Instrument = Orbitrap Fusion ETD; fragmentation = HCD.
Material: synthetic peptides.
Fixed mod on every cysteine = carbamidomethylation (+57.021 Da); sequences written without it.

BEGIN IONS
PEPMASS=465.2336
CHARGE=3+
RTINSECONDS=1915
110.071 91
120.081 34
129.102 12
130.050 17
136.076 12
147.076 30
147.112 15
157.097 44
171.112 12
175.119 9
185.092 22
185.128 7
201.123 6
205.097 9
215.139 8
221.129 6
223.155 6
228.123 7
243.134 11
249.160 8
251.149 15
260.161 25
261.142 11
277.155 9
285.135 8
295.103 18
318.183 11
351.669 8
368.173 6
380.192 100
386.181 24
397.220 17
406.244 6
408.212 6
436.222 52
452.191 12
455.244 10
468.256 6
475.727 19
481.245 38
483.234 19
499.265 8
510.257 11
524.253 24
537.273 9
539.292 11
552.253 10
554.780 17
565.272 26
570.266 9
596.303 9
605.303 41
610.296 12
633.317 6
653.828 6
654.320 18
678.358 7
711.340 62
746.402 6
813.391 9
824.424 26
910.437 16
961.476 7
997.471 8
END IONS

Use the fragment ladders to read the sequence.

The precursor at m/z 465.2336 with charge 3+ has a neutral mass of 1392.679 Da.

The y ladder begins at 19.018 (water plus a proton) and is read from the C-terminus:
y1 147.076: +128.058 = Q
y2 260.161: +113.085 = L/I
y3 397.220: +137.059 = H
y4 468.256: +71.036 = A
y5 539.292: +71.036 = A
y6 654.320: +115.028 = D
y7 711.340: +57.020 = G
y8 824.424: +113.084 = L/I
y9 961.476: +137.052 = H
MH+ minus the last y ion: 432.21 = a gap, not read here

b ladder as read from the N-terminus, with a proton (1.007) as the base:
b2 185.092: +184.085 = a gap consistent with P + S
b 570.266: +385.174 = a gap, not read here
b 997.471: +427.205 = a gap, not read here
Taking water and the last b ion from MH+ leaves 378.20 = a gap, not read here

From b 185.092, y 961.476 and the neutral mass: 248.13 = a gap consistent with F + T

These singly charged ions give only part of the sequence: <gap 184.085><gap 248.13>HLGDAAHLQ. L is written for L/I.

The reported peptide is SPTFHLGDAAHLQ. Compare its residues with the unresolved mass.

SP accounts for the 184.085 gap (calc. 184.085).
TF accounts for the 248.13 gap (calc. 248.116).
Total: 1392.679 Da calculated, 1392.679 Da from the precursor.

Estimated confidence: confident
Assigned peaks: 110.071 [immonium H]; 120.081 [immonium F]; 130.050 [y1-NH3]; 147.076 [y1]; 157.097 [a2]; 171.112 [internal-LG]; 185.092 [b2]; 223.155 [internal-HL-CO]; 243.134 [y2-NH3]; 251.149 [internal-HL]; 260.161 [y2]; 285.135 [internal-FH]; 368.173 [internal-TFH-H2O]; 380.192 [y3-NH3]; 386.181 [internal-TFH]; 397.220 [y3]; 436.222 [y12^3]; 455.244 [internal-FHLG]; 468.256 [y4]; 481.245 [y9^2]; 483.234 [internal-PTFH]; 499.265 [internal-TFHL]; 539.292 [y5]; 552.253 [b5-H2O]; 554.780 [y10^2]; 570.266 [b5]; 596.303 [y11-H2O^2]; 605.303 [y11^2]; 653.828 [y12^2]; 654.320 [y6]; 711.340 [y7]; 824.424 [y8]; 961.476 [y9]; 997.471 [b10]